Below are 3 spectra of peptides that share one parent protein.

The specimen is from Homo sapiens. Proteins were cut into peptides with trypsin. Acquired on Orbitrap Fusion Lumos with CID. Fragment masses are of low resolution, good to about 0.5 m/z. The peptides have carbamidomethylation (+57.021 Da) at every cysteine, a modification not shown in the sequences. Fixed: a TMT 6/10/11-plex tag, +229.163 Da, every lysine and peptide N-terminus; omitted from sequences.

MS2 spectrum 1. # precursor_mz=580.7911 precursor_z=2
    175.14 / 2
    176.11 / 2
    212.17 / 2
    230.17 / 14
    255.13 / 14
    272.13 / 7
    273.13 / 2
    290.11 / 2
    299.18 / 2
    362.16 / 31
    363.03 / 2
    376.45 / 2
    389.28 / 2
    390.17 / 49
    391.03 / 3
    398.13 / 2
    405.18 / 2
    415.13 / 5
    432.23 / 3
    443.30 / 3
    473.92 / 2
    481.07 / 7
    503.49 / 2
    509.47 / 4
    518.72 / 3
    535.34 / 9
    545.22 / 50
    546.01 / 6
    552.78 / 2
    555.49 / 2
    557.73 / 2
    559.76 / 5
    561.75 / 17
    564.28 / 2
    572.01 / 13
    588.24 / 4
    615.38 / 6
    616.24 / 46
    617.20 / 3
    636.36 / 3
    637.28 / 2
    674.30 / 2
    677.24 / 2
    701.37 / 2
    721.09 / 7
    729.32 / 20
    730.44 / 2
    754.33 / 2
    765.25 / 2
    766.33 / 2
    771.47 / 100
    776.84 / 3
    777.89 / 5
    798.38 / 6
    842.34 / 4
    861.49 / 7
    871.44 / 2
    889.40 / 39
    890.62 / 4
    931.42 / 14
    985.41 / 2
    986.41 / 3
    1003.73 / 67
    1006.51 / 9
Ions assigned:
y2 +PR: 272.13
y3 +C: 432.23
y4 +L: 545.22
y6 +PE: 771.47
b1 +C: 390.17
b3 +PE: 616.24
b4 +L: 729.32
b5 +C: 889.40
b6 +P: 986.41
y2-NH3: 255.13
y3-NH3: 415.13
a1: 362.16
a3: 588.24
a4: 701.37
prec-H2O++: 572.01
b1 13C: 391.03
b3 13C: 617.20
b4 13C: 730.44
Match: CPELCPR
Estimated confidence: confident, 99%

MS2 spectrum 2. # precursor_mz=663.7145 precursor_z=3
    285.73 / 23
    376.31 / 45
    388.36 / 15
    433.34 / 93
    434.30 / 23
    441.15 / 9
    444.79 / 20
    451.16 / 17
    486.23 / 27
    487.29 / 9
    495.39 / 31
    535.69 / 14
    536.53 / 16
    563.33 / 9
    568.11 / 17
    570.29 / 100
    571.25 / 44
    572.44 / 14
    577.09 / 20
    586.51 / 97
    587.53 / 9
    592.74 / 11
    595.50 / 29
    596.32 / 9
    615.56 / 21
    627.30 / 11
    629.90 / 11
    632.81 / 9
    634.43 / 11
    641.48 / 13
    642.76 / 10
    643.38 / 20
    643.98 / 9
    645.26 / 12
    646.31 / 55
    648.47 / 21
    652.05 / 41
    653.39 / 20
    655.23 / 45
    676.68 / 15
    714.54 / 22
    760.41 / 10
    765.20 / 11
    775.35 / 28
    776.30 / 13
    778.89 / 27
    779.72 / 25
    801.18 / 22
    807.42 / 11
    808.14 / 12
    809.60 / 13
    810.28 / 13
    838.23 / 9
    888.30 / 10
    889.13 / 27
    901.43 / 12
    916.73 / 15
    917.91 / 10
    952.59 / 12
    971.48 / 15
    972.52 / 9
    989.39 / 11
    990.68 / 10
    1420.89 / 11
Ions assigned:
y1 +K: 376.31
y2 +G: 433.34
y3 +H: 570.29
y3++: 285.73
y6 +TMV: 901.43
b3 +SMD: 563.33
b5 +IV: 775.35
b6 +L: 888.30
b7 +T: 989.39
b7++: 495.39
b9++ +VT: 595.50
b12++ +MVH: 778.89
b13++ +G: 807.42
b7-H2O++: 486.23
b9-H2O++: 586.51
b10-H2O++: 652.05
y2 13C: 434.30
y3 13C: 571.25
b5 13C: 776.30
Match: SMDIVLTVTMVHGK
Estimated confidence: confident, 99%

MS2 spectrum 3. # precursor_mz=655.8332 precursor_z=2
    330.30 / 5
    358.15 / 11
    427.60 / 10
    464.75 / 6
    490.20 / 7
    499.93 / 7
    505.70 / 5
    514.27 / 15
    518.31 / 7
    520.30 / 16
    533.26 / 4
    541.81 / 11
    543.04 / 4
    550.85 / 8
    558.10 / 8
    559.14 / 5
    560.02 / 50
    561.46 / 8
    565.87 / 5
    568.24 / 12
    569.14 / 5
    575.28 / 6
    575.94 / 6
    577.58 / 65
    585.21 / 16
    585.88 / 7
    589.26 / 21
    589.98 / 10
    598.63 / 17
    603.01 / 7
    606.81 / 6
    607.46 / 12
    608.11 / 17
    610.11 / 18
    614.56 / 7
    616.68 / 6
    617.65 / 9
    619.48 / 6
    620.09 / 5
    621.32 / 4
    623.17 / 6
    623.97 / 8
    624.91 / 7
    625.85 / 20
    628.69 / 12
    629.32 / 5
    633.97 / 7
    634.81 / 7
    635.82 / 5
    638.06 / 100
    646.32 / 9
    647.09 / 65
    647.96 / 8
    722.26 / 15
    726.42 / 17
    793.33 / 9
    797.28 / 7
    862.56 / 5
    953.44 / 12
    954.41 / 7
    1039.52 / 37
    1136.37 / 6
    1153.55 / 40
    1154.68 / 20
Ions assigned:
y5: 514.27
y6 +A: 585.21
y7 +H: 722.26
y8 +A: 793.33
y9 +C: 953.44
b1 +Q: 358.15
b2 +C: 518.31
b3 +A: 589.26
b4 +H: 726.42
b5 +A: 797.28
b8 +GGQ: 1039.52
b8++: 520.30
b9 +P: 1136.37
y6-NH3: 568.24
a1: 330.30
a2: 490.20
a3: 561.46
prec-H2O++: 647.09
y6-NH3 13C: 569.14
y9 13C: 954.41
Match: QCAHAGGQPR
Estimated confidence: confident, 99%

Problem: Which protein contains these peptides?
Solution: Mucin-5B (MUC5B, Q9HC84).